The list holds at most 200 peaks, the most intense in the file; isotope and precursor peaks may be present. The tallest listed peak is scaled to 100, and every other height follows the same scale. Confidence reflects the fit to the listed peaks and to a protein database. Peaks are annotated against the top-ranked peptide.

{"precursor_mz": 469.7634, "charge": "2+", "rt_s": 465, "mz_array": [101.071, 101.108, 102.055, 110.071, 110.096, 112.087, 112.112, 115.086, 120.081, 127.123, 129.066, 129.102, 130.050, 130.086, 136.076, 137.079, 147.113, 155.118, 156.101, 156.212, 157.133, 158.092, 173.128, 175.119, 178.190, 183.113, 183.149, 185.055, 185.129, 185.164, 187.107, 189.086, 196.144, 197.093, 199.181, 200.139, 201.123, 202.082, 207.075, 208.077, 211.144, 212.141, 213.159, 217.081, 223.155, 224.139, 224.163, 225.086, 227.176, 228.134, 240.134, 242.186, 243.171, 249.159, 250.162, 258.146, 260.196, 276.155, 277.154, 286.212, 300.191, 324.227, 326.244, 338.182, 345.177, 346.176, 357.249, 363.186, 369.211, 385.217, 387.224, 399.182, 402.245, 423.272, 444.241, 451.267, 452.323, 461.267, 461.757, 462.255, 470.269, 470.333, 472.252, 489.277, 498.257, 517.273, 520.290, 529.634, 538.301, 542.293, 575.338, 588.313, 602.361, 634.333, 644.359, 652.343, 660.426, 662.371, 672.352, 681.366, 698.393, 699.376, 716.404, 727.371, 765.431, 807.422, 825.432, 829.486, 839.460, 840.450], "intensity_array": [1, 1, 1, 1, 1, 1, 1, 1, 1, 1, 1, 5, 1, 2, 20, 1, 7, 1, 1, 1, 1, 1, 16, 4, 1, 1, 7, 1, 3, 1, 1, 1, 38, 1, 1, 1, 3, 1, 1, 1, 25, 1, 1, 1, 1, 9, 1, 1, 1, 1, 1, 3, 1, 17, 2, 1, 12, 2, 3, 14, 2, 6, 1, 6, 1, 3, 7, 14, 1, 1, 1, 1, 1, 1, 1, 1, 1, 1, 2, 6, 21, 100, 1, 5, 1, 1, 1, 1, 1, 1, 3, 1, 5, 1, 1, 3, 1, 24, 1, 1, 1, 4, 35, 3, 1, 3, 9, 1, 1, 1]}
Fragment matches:
- y1 +K, 147.113
- y2 +E, 276.155
- y3 +S, 363.186
- y4 +V, 462.255
- y5 +L, 575.338
- y6 +S, 662.371
- y7 +Y, 825.432
- b2 +LY, 277.154
- y1-H2O, 129.102
- y1-NH3, 130.086
- y2-H2O, 258.146
- y3-H2O, 345.177
- y4-H2O, 444.241
- y6-H2O, 644.359
- y7-H2O, 807.422
- b3-H2O, 346.176
- a2, 249.159
- internal-SLV, 300.191
- internal-SLVS, 387.224
- imm. K, 101.108
- imm. E, 102.055
- imm. Y, 136.076
- imm. Y iso1, 137.079
- a2 iso1, 250.162
Interpretation: LYSLVSEK
Reliability: 0.99
Chemical formula: C43H71N9O14 | Monoisotopic mass: 937.5120 Da | Share of listed intensity explained: 26% | Bond coverage: 7 of 7 | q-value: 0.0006 | Precursor neutral mass: 937.512 Da | Order not shown by the fragments: none

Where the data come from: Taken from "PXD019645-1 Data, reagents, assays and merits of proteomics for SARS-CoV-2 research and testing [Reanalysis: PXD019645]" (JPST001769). The digest was prepared with trypsin. Instrument | Orbitrap Fusion Lumos.